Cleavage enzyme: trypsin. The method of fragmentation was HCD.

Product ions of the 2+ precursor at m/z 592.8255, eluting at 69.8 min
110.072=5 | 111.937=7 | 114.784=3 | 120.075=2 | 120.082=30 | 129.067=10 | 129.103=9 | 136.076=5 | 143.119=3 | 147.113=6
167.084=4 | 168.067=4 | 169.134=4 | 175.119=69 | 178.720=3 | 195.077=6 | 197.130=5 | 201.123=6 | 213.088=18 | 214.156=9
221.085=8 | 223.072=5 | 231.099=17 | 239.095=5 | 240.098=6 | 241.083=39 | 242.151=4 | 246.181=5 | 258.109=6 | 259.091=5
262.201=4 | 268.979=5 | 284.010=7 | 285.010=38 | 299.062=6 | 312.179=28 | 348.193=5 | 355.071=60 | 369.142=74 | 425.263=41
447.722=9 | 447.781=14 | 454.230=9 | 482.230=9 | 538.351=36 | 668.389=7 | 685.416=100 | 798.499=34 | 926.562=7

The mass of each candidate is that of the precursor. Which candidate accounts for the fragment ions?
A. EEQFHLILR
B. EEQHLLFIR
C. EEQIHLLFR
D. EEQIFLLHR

EEQIFLLHR, listed as D. Series b and y, matched ions: 4 for A, 4 for B, 5 for C and 8 for D.

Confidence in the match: high
Annotated peaks: 110.072 (imm(H)); 120.082 (imm(F)); 175.119 (y1); 214.156 (internal QI-CO); 231.099 (a2); 240.098 (internal EQ-H2O); 241.083 (b2-H2O); 242.151 (internal QI); 258.109 (internal EQ); 259.091 (b2); 312.179 (y2); 369.142 (b3-H2O); 425.263 (y3); 482.230 (b4-H2O); 538.351 (y4); 668.389 (y5-NH3); 685.416 (y5); 798.499 (y6); 926.562 (y7)